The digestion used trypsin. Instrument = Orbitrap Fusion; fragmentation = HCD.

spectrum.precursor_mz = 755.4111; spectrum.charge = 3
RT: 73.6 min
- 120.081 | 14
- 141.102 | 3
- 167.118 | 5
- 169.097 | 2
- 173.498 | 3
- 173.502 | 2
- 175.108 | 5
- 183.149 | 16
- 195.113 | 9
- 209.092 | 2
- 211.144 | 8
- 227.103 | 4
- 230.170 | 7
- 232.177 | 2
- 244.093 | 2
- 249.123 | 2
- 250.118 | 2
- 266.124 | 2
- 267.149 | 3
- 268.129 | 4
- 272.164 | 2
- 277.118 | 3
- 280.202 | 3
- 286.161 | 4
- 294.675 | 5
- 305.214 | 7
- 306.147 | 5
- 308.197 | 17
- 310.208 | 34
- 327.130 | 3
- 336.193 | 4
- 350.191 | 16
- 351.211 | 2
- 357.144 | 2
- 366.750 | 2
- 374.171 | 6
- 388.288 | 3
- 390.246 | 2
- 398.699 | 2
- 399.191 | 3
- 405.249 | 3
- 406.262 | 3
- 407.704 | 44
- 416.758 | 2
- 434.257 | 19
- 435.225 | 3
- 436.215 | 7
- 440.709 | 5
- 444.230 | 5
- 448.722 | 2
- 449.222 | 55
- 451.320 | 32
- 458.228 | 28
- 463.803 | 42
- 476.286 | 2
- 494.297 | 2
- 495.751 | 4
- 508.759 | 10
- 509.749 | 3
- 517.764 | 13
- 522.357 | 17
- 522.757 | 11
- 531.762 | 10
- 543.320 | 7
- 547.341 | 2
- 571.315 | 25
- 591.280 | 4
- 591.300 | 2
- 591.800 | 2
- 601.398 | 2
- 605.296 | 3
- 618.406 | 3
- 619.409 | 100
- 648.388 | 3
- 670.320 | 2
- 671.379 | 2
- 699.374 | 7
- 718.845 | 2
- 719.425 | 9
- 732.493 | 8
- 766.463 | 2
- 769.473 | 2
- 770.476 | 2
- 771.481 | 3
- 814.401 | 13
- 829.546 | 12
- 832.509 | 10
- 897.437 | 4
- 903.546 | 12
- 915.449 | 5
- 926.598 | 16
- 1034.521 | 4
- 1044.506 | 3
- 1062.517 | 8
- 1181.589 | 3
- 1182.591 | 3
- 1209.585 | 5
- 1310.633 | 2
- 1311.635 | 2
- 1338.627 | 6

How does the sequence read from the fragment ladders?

Neutral mass 2263.211 Da (precursor m/z 755.4111, 3+).

y series read C-terminus first; origin at water plus a proton (19.018):
y1 451.320: +432.302 = K(+304.21)
y2 522.357: +71.037 = A
y3 619.409: +97.052 = P
y4 732.493: +113.084 = L/I
y5 829.546: +97.053 = P
y6 926.598: +97.052 = P
From: last y ion; to: whole peptide (MH+); difference: 1337.62 = residues left unassigned

The b series is read from the N-terminus and starts from a proton (1.007):
b1 434.257: +433.250 = E with the terminal +304.21
b2 571.315: +137.058 = H
b3 699.374: +128.059 = Q
b4 814.401: +115.027 = D
b5 915.449: +101.048 = T
b6 1062.517: +147.068 = F
b7 1209.585: +147.068 = F
b8 1338.627: +129.042 = E

[TMTpro]-EHQDTFFEPPLPAK[TMTpro] is the matched peptide, and its calculated mass is 2263.213 Da. Note that the steps do not separate L from I.

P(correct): 99%
Identified fragments: 451.320 = y1 | 522.357 = y2 | 619.409 = y3 | 310.208 = y3 2+ | 732.493 = y4 | 366.750 = y4 2+ | 829.546 = y5 | 926.598 = y6 | 463.803 = y6 2+ | 434.257 = b1 | 571.315 = b2 | 286.161 = b2 2+ | 699.374 = b3 | 350.191 = b3 2+ | 814.401 = b4 | 407.704 = b4 2+ | 915.449 = b5 | 458.228 = b5 2+ | 1062.517 = b6 | 531.762 = b6 2+ | 1209.585 = b7 | 605.296 = b7 2+ | 1338.627 = b8 | 601.398 = y3-H2O | 398.699 = b4-H2O 2+ | 399.191 = b4-NH3 2+ | 897.437 = b5-H2O | 449.222 = b5-H2O 2+ | 1044.506 = b6-H2O | 522.757 = b6-H2O 2+ | 406.262 = a1 | 543.320 = a2 | 671.379 = a3 | 1034.521 = a6 | 1181.589 = a7 | 1310.633 = a8 | 141.102 = PA-CO internal | 167.118 = PP-CO internal | 169.097 = PA internal | 183.149 = PL-CO internal | 195.113 = PP internal | 209.092 = EP-H2O internal | 211.144 = PL internal | 227.103 = EP internal | 244.093 = QD internal | 249.123 = TF internal | 266.124 = HQ internal | 277.118 = FE internal | 308.197 = PPL internal | 374.171 = FEP internal | 405.249 = PPLP internal | 476.286 = PPLPA internal | 120.081 = F immonium | 305.214 = tag ion | 1182.591 = a7 M+1 | 1311.635 = a8 M+1